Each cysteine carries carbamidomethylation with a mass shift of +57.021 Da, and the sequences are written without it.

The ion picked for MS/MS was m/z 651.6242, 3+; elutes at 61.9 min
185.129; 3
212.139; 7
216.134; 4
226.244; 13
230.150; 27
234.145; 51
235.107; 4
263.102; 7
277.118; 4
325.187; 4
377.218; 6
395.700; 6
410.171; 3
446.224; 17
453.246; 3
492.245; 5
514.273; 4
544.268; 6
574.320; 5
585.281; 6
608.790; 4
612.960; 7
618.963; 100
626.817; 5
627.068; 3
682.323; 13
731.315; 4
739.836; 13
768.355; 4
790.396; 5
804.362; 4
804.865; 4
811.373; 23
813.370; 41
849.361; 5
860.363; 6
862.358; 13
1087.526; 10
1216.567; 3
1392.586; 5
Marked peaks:
b2-H2O 212.139
y2-H2O 216.134
b2 230.150
y2 234.145
int(FD-CO) 235.107
int(FD) 263.102
int(FE) 277.118
b3 377.218
y7++ 395.700
int(FDF) 410.171
y4 446.224
b4 492.245
y10-H3PO4++ 544.268
y5 574.320
y11-H3PO4++ 608.790
precursor-H3PO4+++ 618.963
y12-H3PO4++ 682.323
y12++ 731.315
y13-H3PO4++ 739.836
b6 768.355
y7 790.396
b14-H3PO4++ 811.373
y14-H3PO4++ 813.370
b14++ 860.363
y14++ 862.358
y10-H3PO4 1087.526
y11-H3PO4 1216.567
Proposed peptide: TKFDFELS(+79.97)DSEKPDSK (0.99)
Modifications: phosphorylation on S8; Theoretical neutral mass: 1951.8452 Da; Cleavages seen: 8 of 15; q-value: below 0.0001; Residues the ladder does not order: T1-K2, F5-E6, L7-D9, S10-E11, P13-D14, S15-K16

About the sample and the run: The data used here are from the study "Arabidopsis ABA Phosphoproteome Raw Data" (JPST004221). This sample is of Arabidopsis thaliana origin. Recorded for this sample: strain: Col-0; genotype: wild type; material: root; treatment: abscisic acid (ABA); dose: 50 µM; time: 0 min; extract: phosphopeptide enrichment (HAMMOC). Digested with trypsin. Fragmentation: HCD; instrument: Q Exactive.